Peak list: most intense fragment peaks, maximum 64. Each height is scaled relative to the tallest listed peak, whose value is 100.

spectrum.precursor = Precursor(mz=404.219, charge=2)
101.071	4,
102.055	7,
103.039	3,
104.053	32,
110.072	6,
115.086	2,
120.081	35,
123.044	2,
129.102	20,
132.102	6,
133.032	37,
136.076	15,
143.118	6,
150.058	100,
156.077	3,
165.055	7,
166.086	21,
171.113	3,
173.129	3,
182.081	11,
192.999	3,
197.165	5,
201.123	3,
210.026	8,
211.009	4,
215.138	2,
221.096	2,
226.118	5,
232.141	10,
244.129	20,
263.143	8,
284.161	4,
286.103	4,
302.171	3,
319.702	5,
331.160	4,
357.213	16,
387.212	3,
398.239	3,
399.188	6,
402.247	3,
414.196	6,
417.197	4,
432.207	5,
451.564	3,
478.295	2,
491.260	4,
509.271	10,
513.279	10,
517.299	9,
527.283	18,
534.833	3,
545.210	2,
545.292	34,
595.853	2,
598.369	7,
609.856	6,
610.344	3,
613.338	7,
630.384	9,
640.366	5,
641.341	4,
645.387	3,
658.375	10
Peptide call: KDSTLIM - near certain, 99%
Modified residues: none; Explained intensity: 46%; Cleavages seen: 5 of 6; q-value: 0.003
Fragment assignments:
150.058  y1
545.292  b5
104.053  imm(M)
244.129  b2
527.283  b5-H2O
658.375  b6
630.384  a6
517.299  a5
263.143  y2
414.196  b4-H2O
640.366  b6-H2O
226.118  b2-H2O
432.207  b4
641.341  b6-NH3
284.161  STL-H2O internal
417.197  DSTL internal
331.160  b3
302.171  STL internal
215.138  TL internal

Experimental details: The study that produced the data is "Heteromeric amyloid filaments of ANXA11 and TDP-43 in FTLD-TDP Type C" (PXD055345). Taxon: Homo sapiens. Sample conditions: material: prefrontal cortex, sarkosyl-insoluble filament extract; clinical group: FTLD-TDP type C; extract: sarkosyl-insoluble, chymotrypsin digest; fraction: 1. Proteolytic enzyme: chymotrypsin. Fragmentation was carried out by HCD, with Q Exactive Plus as the instrument.